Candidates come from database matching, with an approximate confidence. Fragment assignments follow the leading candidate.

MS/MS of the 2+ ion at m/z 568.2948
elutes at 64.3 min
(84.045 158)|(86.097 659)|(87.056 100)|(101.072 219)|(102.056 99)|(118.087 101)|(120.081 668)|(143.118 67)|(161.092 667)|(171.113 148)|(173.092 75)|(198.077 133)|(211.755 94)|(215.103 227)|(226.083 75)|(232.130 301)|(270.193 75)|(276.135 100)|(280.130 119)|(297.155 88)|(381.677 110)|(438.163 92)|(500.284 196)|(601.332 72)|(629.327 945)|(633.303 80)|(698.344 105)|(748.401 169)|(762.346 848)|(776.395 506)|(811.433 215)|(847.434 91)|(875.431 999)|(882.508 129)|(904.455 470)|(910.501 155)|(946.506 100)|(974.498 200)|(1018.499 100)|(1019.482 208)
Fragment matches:
  118.087 y1 +V
  232.130 y2 +N
  270.193 b2 +RL
  500.284 b4 +TE
  629.327 b5 +E
  776.395 b6 +F
  904.455 b7 +Q
  1018.499 b8 +N
  215.103 y2-17
  601.332 a5
  748.401 a6
  276.135 int FQ
  84.045 imm E-18
  86.097 imm L/I
  87.056 imm N
  101.072 imm Q
  102.056 imm E
  120.081 imm F
Interpretation: RLTEEFQNV, confident
Mods: none | Molecular formula: C49H78N14O17 | Theoretical neutral mass: 1134.5669 Da | Bonds covered: 6 of 8 | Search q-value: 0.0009 | Protein match: rRNA methyltransferase 2, mitochondrial (MRM2, Q9UI43) | Protein's organism: Homo sapiens | Order taken from the database: R1-L2, T3-E4

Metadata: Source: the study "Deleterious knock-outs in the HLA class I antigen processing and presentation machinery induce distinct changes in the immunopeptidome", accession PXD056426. The origin of the sample is Homo sapiens. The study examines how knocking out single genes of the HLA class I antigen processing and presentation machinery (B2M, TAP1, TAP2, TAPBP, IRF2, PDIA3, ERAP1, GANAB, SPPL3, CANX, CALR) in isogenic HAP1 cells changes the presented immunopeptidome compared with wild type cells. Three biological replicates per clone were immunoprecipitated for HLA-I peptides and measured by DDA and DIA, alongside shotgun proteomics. Protease treatment was omitted before the peptides were measured. Spectra were recorded on Q Exactive HF using HCD fragmentation.